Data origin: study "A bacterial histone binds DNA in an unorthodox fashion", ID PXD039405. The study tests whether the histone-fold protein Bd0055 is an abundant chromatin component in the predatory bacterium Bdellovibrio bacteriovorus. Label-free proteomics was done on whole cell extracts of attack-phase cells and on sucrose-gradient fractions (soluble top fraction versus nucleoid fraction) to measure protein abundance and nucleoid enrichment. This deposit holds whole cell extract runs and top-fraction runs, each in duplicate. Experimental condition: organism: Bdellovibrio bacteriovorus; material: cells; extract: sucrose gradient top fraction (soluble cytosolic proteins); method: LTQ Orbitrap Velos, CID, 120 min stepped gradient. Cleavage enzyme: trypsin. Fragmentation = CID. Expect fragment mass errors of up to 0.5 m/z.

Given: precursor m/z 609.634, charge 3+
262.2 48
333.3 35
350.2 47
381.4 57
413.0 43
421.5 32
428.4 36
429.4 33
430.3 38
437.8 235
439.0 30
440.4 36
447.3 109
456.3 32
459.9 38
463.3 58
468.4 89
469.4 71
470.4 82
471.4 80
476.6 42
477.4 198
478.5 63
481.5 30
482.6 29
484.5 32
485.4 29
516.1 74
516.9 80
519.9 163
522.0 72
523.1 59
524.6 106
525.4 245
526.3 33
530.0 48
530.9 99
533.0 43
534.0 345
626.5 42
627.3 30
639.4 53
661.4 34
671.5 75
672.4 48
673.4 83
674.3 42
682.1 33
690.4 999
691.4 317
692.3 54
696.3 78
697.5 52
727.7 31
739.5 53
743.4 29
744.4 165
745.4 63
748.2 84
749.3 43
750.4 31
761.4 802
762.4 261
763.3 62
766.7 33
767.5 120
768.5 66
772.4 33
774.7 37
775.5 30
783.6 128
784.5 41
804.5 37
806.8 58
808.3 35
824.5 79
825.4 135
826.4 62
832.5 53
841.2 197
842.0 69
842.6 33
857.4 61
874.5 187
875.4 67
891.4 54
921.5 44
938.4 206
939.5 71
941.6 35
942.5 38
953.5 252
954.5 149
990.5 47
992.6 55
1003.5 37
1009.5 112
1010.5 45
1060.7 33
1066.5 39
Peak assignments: 262.2 -> y(2)+, 333.3 -> y(3)+, 447.3 -> y(4)+, 690.4 -> y(6)+, 761.4 -> y(7)+, 874.5 -> y(8)+, 437.8 -> y(8)++, 1003.5 -> y(9)+, 530.9 -> y(10)++, 696.3 -> b(6)+, 767.5 -> b(7)+, 824.5 -> b(8)+, 953.5 -> b(9)+, 477.4 -> b(9)++, 1066.5 -> b(10)+, 534.0 -> b(10)++, 748.2 -> b(14)++, 783.6 -> b(15)++, 673.4 -> y(6)-NH3+, 743.4 -> y(7)-H2O+, 744.4 -> y(7)-NH3+, 468.4 -> b(9)-H2O++, 841.2 -> b(16)++ or y(16)-H2O++, 674.3 -> y(6)-NH3+ isotope, 691.4 -> y(6)+ isotope, 745.4 -> y(7)-NH3+ isotope, 762.4 -> y(7)+ isotope, 768.5 -> b(7)+ isotope, 875.4 -> y(8)+ isotope, 954.5 -> b(9)+ isotope
Candidate sequences:
1) KPLNDQAGELANENADK, probability 0.99
Elemental formula: C75H123N23O30 | Explained intensity: 58% | Protein: Cell wall-binding protein associated metalloendopeptidase (Bd0398, Q6MQR2) | Organism: Bdellovibrio bacteriovorus